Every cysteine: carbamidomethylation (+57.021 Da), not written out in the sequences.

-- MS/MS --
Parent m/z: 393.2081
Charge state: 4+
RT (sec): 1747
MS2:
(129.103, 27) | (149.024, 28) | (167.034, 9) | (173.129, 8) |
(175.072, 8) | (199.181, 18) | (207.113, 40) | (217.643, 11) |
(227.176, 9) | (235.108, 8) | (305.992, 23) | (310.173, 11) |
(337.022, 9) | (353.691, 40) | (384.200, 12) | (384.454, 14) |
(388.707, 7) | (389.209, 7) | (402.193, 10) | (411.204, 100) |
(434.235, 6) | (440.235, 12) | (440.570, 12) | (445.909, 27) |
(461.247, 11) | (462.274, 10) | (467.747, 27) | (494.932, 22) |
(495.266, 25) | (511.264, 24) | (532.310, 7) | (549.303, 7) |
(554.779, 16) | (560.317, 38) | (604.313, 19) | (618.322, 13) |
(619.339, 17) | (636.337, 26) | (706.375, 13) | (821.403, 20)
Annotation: y4 (532.310), y5 (619.339), y5++ (310.173), y6 (706.375), y6++ (353.691), y7 (821.403), y7++ (411.204), y8++ (467.747), y9++ (511.264), y10++ (554.779), y11++ (604.313), y12+++ (445.909), y13+++ (494.932), b2 (235.108), b4 (462.274), b5 (549.303), b6 (636.337), y1-H2O (129.103), b6-H2O (618.322), a2 (207.113), parent-H2O++++ (388.707), internal SS (175.072), y13+++ iso1 (495.266)
Interpretation: SFKVSSIDSSEQKK - near certain, 99%
Calculated monoisotopic mass: 1568.8046 Da
Precursor error: -0.8 ppm
Organism: Homo sapiens
Observed mass: 1568.803 Da
Order not shown by the fragments: E11-K14

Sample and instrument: Organism: Homo sapiens. Peptides were generated by digestion with trypsin. The fragmentation method was HCD.